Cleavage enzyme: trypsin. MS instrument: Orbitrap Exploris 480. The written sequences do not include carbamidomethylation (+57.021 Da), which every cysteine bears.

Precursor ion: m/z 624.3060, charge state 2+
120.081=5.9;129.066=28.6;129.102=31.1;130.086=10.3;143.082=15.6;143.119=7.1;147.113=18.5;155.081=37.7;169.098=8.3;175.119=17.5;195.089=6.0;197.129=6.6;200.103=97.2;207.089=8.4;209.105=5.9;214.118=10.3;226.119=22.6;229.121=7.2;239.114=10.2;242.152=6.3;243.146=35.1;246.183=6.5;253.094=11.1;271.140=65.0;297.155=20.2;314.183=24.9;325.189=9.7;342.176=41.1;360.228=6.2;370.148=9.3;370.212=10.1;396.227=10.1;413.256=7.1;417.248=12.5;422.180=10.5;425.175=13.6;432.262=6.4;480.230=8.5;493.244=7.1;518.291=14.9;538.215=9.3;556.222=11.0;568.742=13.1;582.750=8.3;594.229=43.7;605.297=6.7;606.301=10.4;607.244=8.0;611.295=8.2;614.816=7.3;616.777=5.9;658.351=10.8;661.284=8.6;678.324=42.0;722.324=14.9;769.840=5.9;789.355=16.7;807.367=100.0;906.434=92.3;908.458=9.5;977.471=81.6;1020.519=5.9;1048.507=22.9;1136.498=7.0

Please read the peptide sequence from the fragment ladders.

Precursor m/z = 624.3060, charge = 2+, neutral mass = 1246.597 Da.

For the y series, read from the C-terminus and start from water plus a proton (19.018):
y1 147.113: +128.095 = K
y2 246.183: +99.070 = V
y3 360.228: +114.045 = N
y4 417.248: +57.020 = G
y5 518.291: +101.043 = T
y6 678.324: +160.033 = C(+57.02)
y7 807.367: +129.043 = E
y8 906.434: +99.067 = V
y9 977.471: +71.037 = A
y10 1048.507: +71.036 = A
Step from the final y ion to the whole peptide (MH+): 199.10 = a gap that could be A + Q

b ions, from the N-terminus, starting at a proton (1.007):
b 129.066: +128.059 = a gap that could be Q, or A + G
b 200.103: +71.037 = A
b 271.140: +71.037 = A
b 342.176: +71.036 = A

Sequence with mass gaps: [128.059 Da]AAAVECTGNVK.

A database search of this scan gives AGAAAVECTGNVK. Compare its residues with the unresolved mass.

Gap 128.059 -> AG (128.059)
The whole peptide comes to 1246.598 Da, against 1246.597 measured.

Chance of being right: 99%
Labelled peaks: y1 = 147.113; y2 = 246.183; y3 = 360.228; y4 = 417.248; y5 = 518.291; y6 = 678.324; y7 = 807.367; y8 = 906.434; y9 = 977.471; y10 = 1048.507; b2 = 129.066; b3 = 200.103; b4 = 271.140; b5 = 342.176; y1-H2O = 129.102; y1-NH3 = 130.086; y7-H2O = 789.355; y9-H2O++ = 480.230; a4 = 243.146; a5 = 314.183; internal AA = 143.082; internal NV = 214.118; internal VE = 229.121; internal AAV = 242.152